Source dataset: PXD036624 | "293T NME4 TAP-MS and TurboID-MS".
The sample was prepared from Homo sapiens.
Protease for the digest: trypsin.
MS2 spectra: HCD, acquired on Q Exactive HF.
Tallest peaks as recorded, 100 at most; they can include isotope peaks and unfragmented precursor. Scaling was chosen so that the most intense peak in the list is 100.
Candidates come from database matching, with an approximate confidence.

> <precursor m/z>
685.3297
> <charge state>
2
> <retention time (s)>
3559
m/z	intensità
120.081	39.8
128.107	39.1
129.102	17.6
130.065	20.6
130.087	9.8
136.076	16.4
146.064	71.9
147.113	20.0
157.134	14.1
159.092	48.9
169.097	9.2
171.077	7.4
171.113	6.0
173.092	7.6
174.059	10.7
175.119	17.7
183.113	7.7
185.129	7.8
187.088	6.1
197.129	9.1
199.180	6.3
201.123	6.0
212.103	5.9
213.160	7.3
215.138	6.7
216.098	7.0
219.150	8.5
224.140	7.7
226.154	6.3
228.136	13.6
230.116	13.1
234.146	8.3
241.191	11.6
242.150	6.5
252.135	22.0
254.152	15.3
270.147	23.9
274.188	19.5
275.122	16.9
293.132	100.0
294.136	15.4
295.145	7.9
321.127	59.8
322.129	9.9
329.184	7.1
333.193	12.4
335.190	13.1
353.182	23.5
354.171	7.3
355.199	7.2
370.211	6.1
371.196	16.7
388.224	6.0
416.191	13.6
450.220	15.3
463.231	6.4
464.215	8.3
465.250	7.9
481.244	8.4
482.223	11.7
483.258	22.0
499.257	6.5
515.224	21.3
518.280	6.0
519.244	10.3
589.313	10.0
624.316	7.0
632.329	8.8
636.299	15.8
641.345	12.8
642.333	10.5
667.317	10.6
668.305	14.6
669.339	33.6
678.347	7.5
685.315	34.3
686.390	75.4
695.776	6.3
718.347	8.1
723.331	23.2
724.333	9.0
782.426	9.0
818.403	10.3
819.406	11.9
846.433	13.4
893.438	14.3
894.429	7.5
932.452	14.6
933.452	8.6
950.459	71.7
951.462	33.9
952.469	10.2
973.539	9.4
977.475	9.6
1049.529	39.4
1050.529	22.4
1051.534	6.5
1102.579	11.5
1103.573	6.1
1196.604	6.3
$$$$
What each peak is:
| m/z | ion |
|---|---|
| 120.08 | immonium F |
| 129.10 | y1-H2O |
| 130.09 | y1-NH3 |
| 146.06 | a1 |
| 147.11 | y1 |
| 159.09 | immonium W |
| 171.11 | int GL |
| 174.06 | b1 |
| 183.11 | int LS-H2O |
| 201.12 | int LS |
| 228.14 | int GGL |
| 234.15 | y2 |
| 293.13 | a2 |
| 294.14 | a2 13C |
| 321.13 | b2 |
| 322.13 | b2 13C |
| 335.19 | y3 |
| 450.22 | y4 |
| 636.30 | y5 |
| 723.33 | y6 |
| 724.33 | y6 13C |
| 818.40 | y7-H2O |
| 893.44 | y8 |
| 932.45 | y9-H2O |
| 933.45 | y9-H2O 13C |
| 950.46 | y9 |
| 951.46 | y9 13C |
| 952.47 | y9 13C2 |
| 1049.53 | y10 |
| 1050.53 | y10 13C |
| 1051.53 | y10 13C2 |
| 1196.60 | y11 |
ID: (+42.01)-MFVGGLSWDTSK
Chance of being right: 85%
Modified residues: acetylation on the N-terminus; Elemental formula: C62H92N14O19S; Calculated mass: 1368.6384 Da; Error: +4.7 ppm; Cleavages seen: 10 of 11; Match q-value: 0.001; Species: Homo sapiens